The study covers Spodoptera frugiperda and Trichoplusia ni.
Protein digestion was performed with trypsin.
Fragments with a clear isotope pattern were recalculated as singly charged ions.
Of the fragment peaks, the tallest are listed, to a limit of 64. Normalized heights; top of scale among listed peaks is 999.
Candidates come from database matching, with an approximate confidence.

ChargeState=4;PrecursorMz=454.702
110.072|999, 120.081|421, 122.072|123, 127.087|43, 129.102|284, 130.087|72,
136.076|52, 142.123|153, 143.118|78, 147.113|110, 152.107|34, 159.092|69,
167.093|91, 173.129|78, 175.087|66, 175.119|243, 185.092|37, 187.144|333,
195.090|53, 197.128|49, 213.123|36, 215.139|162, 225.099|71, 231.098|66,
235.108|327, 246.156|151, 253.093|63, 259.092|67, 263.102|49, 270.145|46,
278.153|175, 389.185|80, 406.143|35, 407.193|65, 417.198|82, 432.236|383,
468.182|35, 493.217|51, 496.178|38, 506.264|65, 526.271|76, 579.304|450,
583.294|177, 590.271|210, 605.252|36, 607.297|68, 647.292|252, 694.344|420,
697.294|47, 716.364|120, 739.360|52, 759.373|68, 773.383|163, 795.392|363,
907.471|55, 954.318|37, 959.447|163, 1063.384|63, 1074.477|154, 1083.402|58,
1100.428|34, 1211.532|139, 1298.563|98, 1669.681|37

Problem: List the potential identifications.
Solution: KEEMSHDGEGHFWAR
Confidence: high
Alternative assignments: -

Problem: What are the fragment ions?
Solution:
y1	175.12
y2	246.16
y3	432.24
y4	579.30
y5	716.36
y6	773.38
y8	959.45
y9	1074.48
y10	1211.53
y11	1298.56
b10	1100.43
y14-H2O	1669.68
b3-H2O++	185.09
b10-NH3	1083.40
int. SH	225.10
int. EE-CO	231.10
int. HD	253.09
int. EE	259.09
Imm-H	110.07
Imm-F	120.08
Imm-W	159.09

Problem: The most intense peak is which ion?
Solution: The ion Imm-H gives the peak at m/z 110.072; it corresponds to the immonium ion of histidine.

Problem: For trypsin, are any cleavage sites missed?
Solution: The count is 1, after K1.